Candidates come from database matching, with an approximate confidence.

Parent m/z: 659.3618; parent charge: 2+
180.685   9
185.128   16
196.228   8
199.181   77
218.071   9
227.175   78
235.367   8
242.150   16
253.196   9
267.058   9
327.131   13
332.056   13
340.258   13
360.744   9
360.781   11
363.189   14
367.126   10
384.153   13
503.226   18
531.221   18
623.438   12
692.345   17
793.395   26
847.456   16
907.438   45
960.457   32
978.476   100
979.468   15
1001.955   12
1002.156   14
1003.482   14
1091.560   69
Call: ILIANTTLDTDK
Match confidence: fairly confident
PTMs: none
Molecular formula: C57H100N14O21
Protein match: T-complex protein 1 subunit beta (CCT2, P39076)
Position in protein: 231-242
Neutral mass: 1316.709 Da
Fragment matches:
180.685   9 <?>
185.128   16 <int IA>
196.228   8 <?>
199.181   77 <a2+>
218.071   9 <?>
227.175   78 <b2+>
235.367   8 <?>
242.150   16 <?>
253.196   9 <?>
267.058   9 <?>
327.131   13 <?>
332.056   13 <?>
340.258   13 <b3+>
360.744   9 <?>
360.781   11 <?>
363.189   14 <y3+>
367.126   10 <?>
384.153   13 <?>
503.226   18 <?>
531.221   18 <?>
623.438   12 <?>
692.345   17 <y6+>
793.395   26 <y7+>
847.456   16 <?>
907.438   45 <y8+>
960.457   32 <y9-H2O+>
978.476   100 <y9+>
979.468   15 <?>
1001.955   12 <?>
1002.156   14 <?>
1003.482   14 <?>
1091.560   69 <y10+>

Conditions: The sample analysed here came from Saccharomyces cerevisiae. Conditions of this sample: material: affinity pull-down eluate. Digest: trypsin. Spectrometer: Orbitrap Fusion Lumos. Note that fragments of known charge are reported as if singly charged.